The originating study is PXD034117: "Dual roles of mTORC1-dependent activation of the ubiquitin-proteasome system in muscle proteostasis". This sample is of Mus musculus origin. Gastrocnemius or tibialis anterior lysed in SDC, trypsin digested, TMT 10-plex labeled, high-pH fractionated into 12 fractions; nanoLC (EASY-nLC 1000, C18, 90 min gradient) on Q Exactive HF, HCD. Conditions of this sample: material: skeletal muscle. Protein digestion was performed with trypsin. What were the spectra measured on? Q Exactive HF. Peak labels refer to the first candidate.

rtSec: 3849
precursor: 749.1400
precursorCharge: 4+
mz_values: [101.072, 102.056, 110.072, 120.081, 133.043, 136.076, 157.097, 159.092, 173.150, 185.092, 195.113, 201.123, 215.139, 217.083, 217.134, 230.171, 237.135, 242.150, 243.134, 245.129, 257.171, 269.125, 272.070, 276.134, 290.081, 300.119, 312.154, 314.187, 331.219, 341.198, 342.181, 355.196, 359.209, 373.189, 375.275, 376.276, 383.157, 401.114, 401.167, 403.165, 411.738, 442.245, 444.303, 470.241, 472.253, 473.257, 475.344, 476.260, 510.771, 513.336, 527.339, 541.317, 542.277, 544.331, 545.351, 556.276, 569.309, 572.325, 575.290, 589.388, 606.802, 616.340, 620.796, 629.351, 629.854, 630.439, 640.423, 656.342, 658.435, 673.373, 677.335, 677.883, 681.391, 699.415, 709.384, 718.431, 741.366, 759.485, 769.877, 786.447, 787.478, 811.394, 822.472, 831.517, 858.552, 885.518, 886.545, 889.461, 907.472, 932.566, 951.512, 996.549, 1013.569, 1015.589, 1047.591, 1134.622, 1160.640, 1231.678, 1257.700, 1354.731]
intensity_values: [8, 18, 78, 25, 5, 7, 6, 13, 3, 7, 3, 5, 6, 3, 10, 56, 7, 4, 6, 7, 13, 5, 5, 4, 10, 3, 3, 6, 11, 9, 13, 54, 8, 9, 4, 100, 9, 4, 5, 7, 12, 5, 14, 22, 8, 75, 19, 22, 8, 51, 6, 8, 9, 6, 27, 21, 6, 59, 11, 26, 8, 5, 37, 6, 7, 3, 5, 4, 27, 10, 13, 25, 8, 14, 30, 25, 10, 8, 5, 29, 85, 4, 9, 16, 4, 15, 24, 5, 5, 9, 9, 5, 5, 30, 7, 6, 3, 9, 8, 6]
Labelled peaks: y1 +K(+229.16) at 376.276, y2 +H at 513.336, y2²⁺ at 257.171, y3 +W at 699.415, y4 +S at 786.447, y5 +V at 885.518, y6 +Q at 1013.569, y7 +F at 1160.640, y8 +P at 1257.700, y8²⁺ at 629.351, y9²⁺ +P at 677.883, b3 +(+229.16)-GAD at 473.257, b4 +V at 572.325, b5 +H at 709.384, b5²⁺ at 355.196, b6 +L at 822.472, b6²⁺ at 411.738, b7 +E at 951.512, b7²⁺ at 476.260, b8²⁺ +C(+57.02) at 556.276, b9²⁺ +E at 620.796, b10²⁺ +L at 677.335, b11²⁺ +Q at 741.366, b12²⁺ +G at 769.877, y6-NH3 at 996.549, b13-H2O²⁺ at 811.394, a4 at 544.331, a5 at 681.391, int. PP at 195.113, int. LE-CO at 215.139, int. PF-CO at 217.134, int. VH at 237.135, int. LQ at 242.150, int. LE at 243.134, int. PF at 245.129, int. EC(+57.02)-H2O at 272.070, int. FQ at 276.134, int. EC(+57.02) at 290.081, int. PPF at 342.181, int. PFQ at 373.189, int. LEC(+57.02) at 403.165, int. PPFQ at 470.241, int. PFQV at 472.253, int. PPFQV at 569.309, int. PPFQVS at 656.342, imm Q at 101.072, imm E at 102.056, imm H at 110.072, imm F at 120.081, imm C(cam) at 133.043, imm W at 159.092, cleaved tag at 230.171, y8²⁺ iso1 at 629.854
Possible identities: {"(+229.16)-GADVHLEC(+57.02)ELQGTPPFQVSWHK(+229.16)": "firm"}
Mods: a TMT 6/10/11-plex tag on the N-terminus, carbamidomethylation on C8 and a TMT 6/10/11-plex tag on K22 | Formula: C129[13C]8H207N33[15N]2O38S | Error: +1.3 ppm | Share of listed intensity explained: 65% | Source protein: Titin (Ttn, A2ASS6) | Taxon: Mus musculus | Order not fixed by the main ion series: G1-D3